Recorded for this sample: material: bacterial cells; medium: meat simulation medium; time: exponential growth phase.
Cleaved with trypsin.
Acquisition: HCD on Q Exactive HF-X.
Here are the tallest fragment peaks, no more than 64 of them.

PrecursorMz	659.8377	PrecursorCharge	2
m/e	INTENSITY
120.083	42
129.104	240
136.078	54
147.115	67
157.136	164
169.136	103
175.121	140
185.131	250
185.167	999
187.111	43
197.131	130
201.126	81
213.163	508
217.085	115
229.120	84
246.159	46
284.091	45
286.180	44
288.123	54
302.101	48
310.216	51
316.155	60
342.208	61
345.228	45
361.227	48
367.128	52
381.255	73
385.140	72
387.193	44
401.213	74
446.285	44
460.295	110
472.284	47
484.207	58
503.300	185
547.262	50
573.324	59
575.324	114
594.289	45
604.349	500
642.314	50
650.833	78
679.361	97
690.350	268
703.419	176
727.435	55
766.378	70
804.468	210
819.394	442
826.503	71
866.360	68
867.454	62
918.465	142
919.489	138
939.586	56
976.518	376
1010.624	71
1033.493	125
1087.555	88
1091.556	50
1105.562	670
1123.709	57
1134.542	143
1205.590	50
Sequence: LATDVEN[Deamidated]DVSVR [very strong]
Mods: deamidation on N7; Elemental formula: C54H91N15O23; Theoretical neutral mass: 1317.6412 Da
Annotated peaks: 175.121 [y1 +R], 361.227 [y3 +SV], 460.295 [y4 +V], 575.324 [y5 +D], 690.350 [y6 +N[Deamidated]], 819.394 [y7 +E], 918.465 [y8 +V], 1033.493 [y9 +D], 1134.542 [y10 +T], 1205.590 [y11 +A], 185.131 [b2 +LA], 286.180 [b3 +T], 594.289 [y11-H2O++], 157.136 [a2], 650.833 [prec-H2O++], 288.123 [ATD internal], 316.155 [TDV internal], 387.193 [ATDV internal]